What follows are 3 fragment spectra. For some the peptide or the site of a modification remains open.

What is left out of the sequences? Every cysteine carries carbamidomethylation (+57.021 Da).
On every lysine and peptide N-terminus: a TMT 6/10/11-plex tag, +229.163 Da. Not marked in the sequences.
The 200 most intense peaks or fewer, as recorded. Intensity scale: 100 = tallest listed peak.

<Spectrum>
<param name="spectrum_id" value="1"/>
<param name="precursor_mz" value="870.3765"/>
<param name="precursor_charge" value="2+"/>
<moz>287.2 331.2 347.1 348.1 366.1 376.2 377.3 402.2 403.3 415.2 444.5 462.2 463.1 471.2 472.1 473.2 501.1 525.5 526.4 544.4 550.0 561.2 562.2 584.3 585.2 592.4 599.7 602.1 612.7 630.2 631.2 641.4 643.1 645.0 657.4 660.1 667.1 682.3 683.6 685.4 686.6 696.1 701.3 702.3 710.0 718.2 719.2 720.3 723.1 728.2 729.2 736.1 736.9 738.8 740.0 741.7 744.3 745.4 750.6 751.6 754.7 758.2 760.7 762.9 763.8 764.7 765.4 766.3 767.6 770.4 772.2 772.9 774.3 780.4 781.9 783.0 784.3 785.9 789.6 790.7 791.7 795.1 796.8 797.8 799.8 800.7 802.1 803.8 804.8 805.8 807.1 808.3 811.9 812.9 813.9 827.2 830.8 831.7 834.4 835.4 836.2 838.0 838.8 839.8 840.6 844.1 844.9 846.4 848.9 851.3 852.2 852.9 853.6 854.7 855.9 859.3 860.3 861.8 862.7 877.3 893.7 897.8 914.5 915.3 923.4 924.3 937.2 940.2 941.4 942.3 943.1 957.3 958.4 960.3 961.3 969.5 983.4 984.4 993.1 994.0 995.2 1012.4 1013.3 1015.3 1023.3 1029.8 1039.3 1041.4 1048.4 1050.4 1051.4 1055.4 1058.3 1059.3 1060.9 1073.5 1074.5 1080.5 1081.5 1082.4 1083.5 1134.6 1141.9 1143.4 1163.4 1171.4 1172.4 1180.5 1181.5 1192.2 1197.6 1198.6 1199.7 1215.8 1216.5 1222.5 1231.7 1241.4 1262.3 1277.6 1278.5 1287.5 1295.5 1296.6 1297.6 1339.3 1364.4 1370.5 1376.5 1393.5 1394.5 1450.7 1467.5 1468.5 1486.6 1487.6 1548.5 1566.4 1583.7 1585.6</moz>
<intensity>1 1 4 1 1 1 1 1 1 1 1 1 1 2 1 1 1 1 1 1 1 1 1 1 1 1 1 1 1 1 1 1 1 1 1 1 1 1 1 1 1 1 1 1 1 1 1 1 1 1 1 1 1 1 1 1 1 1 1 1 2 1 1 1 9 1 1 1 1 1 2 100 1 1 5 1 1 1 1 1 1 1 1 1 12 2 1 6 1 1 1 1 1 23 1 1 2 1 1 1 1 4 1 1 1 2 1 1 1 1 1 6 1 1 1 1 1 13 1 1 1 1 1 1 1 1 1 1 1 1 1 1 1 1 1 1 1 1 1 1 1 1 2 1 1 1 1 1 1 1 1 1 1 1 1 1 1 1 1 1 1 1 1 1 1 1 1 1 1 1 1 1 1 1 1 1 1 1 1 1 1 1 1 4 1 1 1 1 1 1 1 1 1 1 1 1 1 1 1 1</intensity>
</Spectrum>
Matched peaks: -
What it could be: no reliable match

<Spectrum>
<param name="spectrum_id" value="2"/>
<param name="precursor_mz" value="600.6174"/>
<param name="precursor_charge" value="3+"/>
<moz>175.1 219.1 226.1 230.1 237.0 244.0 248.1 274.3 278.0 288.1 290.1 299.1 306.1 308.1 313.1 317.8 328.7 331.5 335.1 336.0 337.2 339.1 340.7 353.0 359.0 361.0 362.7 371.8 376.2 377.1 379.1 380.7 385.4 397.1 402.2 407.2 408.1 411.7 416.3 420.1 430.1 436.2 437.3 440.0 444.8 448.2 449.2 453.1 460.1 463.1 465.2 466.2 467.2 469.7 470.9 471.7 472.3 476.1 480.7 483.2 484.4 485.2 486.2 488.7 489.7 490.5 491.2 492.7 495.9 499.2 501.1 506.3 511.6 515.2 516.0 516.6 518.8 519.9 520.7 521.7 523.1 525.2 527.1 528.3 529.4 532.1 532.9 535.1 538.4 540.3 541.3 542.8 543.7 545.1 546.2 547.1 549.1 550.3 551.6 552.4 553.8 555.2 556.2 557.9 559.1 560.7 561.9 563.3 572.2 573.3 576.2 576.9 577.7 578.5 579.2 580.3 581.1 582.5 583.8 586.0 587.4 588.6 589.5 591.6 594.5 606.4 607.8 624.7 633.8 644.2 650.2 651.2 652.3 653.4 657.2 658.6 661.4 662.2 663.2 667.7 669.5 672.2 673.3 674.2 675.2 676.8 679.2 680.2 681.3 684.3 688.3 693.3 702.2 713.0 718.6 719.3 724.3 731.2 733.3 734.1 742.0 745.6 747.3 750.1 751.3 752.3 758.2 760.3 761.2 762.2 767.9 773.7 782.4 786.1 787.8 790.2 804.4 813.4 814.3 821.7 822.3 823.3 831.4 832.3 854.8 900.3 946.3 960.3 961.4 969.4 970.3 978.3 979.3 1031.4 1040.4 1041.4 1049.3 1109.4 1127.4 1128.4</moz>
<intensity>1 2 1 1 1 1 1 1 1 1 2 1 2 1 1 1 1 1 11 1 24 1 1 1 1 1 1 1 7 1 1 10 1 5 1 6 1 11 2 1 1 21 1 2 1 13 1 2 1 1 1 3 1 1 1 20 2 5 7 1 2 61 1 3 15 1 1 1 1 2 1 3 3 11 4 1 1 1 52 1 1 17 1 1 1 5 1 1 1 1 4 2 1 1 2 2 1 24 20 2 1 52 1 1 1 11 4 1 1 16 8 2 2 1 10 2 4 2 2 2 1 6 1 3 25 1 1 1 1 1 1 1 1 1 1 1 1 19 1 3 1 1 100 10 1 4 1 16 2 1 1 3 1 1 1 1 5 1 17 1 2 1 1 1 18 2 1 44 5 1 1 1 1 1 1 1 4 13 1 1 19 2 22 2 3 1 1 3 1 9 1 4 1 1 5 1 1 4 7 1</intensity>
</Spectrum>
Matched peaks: y2 +CR (335.1), y3 +L (448.2), y4 +Q (576.2), y5 +P (673.3), y5++ (337.2), y6 +S (760.3), y6++ (380.7), y7 +A (831.4), y7++ (416.3), y8 +M[Oxidation] (978.3), y8++ (489.7), y9++ +A (525.2), y10++ +A (560.7), b1 +S[Phospho] (397.1), b3 +PS (581.1), b4 +V (680.2), b5 +A (751.3), b6 +A (822.3), b6++ (411.7), b7 +M[Oxidation] (969.4), b7++ (485.2), b8 +A (1040.4), b8++ (520.7), b9 +S (1127.4), b11++ +PQ (676.8), b4-H2O (662.2), b7-H3PO4++ (436.2), b8-H3PO4++ (471.7), b8-H2O++ (511.6), b9-H3PO4++ (515.2), b9-H2O++ (555.2), b11-H2O++ (667.7), a2 (466.2), b5-H2O or b12++ (733.3), b13++ or y7-H2O (813.4), parent-H2O+++ (594.5), y3 M+1 (449.2), b4-H2O M+1 (663.2), y5 M+1 (674.2), b4 M+1 (681.3), b5 M+1 (752.3), y6 M+1 (761.2), b6 M+1 (823.3), y7 M+1 (832.3), b7 M+1 (970.3), y8 M+1 (979.3), b8 M+1 (1041.4), b9 M+1 (1128.4)
What it could be:
* S[Phospho]PSVAAM[Oxidation]ASPQLCR (confidence 95%)

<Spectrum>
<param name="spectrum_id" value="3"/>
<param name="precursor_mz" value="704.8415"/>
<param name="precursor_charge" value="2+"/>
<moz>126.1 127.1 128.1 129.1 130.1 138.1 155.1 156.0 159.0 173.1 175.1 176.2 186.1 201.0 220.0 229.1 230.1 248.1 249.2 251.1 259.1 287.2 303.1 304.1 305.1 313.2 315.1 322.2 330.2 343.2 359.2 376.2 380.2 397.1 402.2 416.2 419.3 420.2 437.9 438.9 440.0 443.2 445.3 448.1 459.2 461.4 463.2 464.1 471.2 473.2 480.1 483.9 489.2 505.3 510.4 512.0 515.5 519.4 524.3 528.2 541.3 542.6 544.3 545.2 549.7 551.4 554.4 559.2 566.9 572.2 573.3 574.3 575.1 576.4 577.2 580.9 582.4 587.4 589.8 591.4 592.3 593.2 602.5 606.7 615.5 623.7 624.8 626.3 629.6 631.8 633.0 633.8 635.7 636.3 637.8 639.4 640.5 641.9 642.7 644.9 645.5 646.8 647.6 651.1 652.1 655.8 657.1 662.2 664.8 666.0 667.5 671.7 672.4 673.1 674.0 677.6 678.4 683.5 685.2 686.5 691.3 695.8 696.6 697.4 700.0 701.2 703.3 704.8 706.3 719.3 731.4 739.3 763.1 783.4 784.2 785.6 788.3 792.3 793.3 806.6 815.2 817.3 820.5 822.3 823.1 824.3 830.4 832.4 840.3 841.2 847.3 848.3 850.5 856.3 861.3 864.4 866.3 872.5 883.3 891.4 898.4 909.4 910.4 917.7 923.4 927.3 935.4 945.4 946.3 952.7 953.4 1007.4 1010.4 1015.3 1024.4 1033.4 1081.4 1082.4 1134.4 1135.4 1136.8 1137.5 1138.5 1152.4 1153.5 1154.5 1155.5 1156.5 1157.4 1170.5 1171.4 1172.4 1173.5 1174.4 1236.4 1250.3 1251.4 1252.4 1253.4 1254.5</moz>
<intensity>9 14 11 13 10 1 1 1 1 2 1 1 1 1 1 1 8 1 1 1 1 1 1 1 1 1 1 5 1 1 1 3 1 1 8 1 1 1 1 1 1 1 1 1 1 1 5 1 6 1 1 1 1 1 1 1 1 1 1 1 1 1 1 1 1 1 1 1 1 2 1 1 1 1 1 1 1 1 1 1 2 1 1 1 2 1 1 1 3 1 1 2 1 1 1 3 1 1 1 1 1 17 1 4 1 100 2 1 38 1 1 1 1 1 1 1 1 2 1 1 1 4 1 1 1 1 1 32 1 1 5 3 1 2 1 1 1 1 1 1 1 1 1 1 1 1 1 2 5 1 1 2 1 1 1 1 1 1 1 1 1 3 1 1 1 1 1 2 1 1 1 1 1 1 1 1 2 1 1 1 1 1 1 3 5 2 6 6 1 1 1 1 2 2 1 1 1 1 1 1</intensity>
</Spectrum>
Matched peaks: y1 +K (376.2), y2 +S (463.2), y3 +E (592.3), y4 +F (739.3), y5 +T (840.3), b2 +GD (402.2), y6-H3PO4 (909.4), b3-H3PO4 (471.2), b6-H3PO4 (848.3), parent-H3PO4++ (655.8), parent-H2O++ (695.8), y2 M+1 (464.1), y3 M+1 (593.2), y5 M+1 (841.2), y6-H3PO4 M+1 (910.4)
What it could be:
* GDS[Phospho]TFESK (confidence 65%)
* GDST[Phospho]FESK (confidence 30%)

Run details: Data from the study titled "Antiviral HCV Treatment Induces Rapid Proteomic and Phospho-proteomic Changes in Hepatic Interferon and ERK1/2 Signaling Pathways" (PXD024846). The sample was sourced from Homo sapiens. Source instrument: Orbitrap Fusion. Low-resolution MS/MS; allow 0.5 m/z on fragment masses.